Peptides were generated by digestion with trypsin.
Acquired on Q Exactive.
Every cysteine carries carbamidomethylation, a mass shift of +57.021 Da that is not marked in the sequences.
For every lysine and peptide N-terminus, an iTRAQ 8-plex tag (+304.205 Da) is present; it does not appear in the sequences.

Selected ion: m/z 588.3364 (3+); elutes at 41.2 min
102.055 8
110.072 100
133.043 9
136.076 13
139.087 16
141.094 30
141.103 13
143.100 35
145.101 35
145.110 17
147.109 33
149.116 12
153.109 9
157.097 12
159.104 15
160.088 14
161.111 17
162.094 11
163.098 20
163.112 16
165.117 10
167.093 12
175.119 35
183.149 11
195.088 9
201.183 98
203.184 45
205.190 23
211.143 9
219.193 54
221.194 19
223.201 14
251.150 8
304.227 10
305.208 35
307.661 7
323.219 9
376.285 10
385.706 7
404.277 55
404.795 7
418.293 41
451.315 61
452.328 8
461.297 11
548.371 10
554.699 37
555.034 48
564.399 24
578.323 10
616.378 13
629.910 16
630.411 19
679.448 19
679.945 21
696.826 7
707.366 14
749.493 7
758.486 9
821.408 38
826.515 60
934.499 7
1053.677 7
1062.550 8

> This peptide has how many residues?
A total of 10 residues.

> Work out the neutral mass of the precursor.
(m/z − 1.00728) × 3 = 1761.987 Da.

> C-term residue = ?
K = lysine.

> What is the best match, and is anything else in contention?
LCENIAGHLK
Estimated probability: 0.99
Also possible: nothing close

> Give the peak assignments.
* 110.072 = imm(H)
* 451.315 = y1
* 418.293 = b1
* 821.408 = b4
* 305.208 = tag ion
* 564.399 = y2
* 707.366 = b3
* 578.323 = b2
* 758.486 = y4
* 133.043 = imm(C(cam))
* 1062.550 = b7
* 102.055 = imm(E)
* 934.499 = b5

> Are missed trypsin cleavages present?
Zero missed sites.

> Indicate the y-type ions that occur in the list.
y1, y2 and y4.

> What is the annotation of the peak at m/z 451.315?
The peak at m/z 451.315 is the ion y1, which here means the last residue (K), charge 1+.